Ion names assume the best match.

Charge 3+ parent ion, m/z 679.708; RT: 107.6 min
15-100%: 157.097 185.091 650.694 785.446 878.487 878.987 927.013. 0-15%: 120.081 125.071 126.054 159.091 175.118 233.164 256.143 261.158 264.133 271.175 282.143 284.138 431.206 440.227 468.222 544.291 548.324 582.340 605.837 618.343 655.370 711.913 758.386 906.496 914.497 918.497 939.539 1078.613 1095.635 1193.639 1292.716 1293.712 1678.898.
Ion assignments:
y1	175.118
y4	582.340
y7	939.539
y8	1095.635
y8++	548.324
y9++	605.837
y10++	655.370
y11++	711.913
y12++	785.446
y13++	878.487
y14++	927.013
y14+++	618.343
y15+++	650.694
b2	185.091
b3	282.143
b4	468.222
y2-NH3	271.175
y8-NH3	1078.613
y9-NH3	1193.639
y10-NH3	1292.716
y14-NH3++	918.497
b3-H2O	264.133
a2	157.097
a4	440.227
int FI-CO	233.164
int PW-CO	256.143
int FI	261.158
int PW	284.138
int PWF	431.206
int PWFI	544.291
int PWFIVD	758.386
Imm-F	120.081
Imm-W	159.091
y13++ isotope	878.987
y10-NH3 isotope	1293.712
Top candidate: SPPWFIVDRPFLFFIR
Est. probability: 99%
Elemental formula: C104H145N23O20
Protein: Glia-derived nexin (SERPINE2, P07093)
Taxon: Homo sapiens
Observed mass: 2036.102 Da

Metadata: Source species: Homo sapiens. Experimental condition: material: cultured cells; method: SILAC triplex (light, medium, heavy), Q Exactive HCD DDA; mixed cell types: embryonic stem cells, embryonic stem cell-derived MSC, bone marrow-derived MSC; extract: nuclear protein fraction; fraction: 12. These are HCD spectra.